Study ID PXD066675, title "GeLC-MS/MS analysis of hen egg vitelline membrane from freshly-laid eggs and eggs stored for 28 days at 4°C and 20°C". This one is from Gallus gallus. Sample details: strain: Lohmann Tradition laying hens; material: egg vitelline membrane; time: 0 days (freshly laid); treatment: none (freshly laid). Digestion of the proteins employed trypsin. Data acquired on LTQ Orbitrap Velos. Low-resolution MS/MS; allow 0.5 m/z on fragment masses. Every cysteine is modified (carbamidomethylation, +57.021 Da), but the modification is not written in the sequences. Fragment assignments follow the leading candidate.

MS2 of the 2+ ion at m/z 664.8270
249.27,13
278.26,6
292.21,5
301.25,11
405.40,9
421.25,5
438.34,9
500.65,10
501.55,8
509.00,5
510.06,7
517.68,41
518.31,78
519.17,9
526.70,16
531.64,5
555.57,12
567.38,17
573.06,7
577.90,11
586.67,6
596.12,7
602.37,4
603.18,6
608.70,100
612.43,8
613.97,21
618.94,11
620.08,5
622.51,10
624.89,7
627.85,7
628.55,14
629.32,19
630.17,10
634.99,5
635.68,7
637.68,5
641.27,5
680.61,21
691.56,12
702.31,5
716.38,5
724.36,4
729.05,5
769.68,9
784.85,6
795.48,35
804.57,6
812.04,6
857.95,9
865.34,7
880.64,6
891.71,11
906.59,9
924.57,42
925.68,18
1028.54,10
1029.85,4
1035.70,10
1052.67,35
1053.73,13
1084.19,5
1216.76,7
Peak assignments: 301.25 is y3+ +GPK | 438.34 is y4+ +H | 567.38 is y5+ +E | 680.61 is y6+ +L | 795.48 is y7+ +D | 924.57 is y8+ +E | 1052.67 is y9+ +Q | 608.70 is y10++ +Y | 405.40 is b3+ +IYQ | 891.71 is b7+ | 1028.54 is b8+ +H | 421.25 is y4-NH3+ | 906.59 is y8-H2O+ | 249.27 is a2+ | 925.68 is y8+ M+1 | 1053.73 is y9+ M+1
Rank 1: IYQEDLEHGPK [0.99]
Mods: none; Error: -1.0 ppm; Explained intensity: 42%; Organism: Gallus gallus; Precursor neutral mass: 1327.639 Da